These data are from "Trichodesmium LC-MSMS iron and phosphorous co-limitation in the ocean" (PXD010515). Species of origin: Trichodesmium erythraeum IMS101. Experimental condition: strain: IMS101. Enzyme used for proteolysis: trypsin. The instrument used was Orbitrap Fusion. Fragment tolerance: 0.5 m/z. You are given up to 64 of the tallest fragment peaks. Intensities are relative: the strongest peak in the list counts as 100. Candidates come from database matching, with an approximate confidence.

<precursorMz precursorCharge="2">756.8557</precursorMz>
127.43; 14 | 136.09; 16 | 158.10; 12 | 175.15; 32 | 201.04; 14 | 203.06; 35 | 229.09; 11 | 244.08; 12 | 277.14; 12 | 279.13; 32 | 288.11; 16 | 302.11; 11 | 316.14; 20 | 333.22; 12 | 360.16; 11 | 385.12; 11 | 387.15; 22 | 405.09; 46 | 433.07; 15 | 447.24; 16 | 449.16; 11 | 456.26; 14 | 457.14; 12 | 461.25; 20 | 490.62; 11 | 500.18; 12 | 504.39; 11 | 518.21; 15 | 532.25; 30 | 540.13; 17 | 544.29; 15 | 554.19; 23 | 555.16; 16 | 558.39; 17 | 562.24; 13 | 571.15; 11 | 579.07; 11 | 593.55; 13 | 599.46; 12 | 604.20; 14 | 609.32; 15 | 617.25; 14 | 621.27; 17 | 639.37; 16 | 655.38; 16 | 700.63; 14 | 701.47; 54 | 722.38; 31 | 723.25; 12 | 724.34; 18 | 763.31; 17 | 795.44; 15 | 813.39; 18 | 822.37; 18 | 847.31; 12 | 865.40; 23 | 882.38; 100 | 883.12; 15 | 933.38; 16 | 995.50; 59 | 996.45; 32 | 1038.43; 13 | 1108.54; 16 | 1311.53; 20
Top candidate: AMSDIIC[+57.0215]TSSNSVK
Conf.: high
Modified residues: carbamidomethylation on C7; Molecular formula: C60H105N17O24S2; Precursor mass error: +0.6 ppm; Share of listed intensity explained: 41%; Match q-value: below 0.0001; Protein match: Quinolinate synthase (nadA, Q112B6); Protein positions: 134-147; Species: Trichodesmium erythraeum; Order not shown by the fragments: A1-M2, S3-D4, S12-K14
Fragment matches: {"a2": 175.15, "b2": 203.06, "y2-NH3": 229.09, "y3-NH3": 316.14, "y3": 333.22, "b4-H2O": 387.15, "b4": 405.09, "y4": 447.24, "b5-H2O": 500.18, "b5": 518.21, "y6": 621.27, "y7": 722.38, "y7 isotope": 723.25, "a7": 763.31, "y8": 882.38, "y9": 995.50, "y9 isotope": 996.45, "a10": 1038.43, "y10": 1108.54}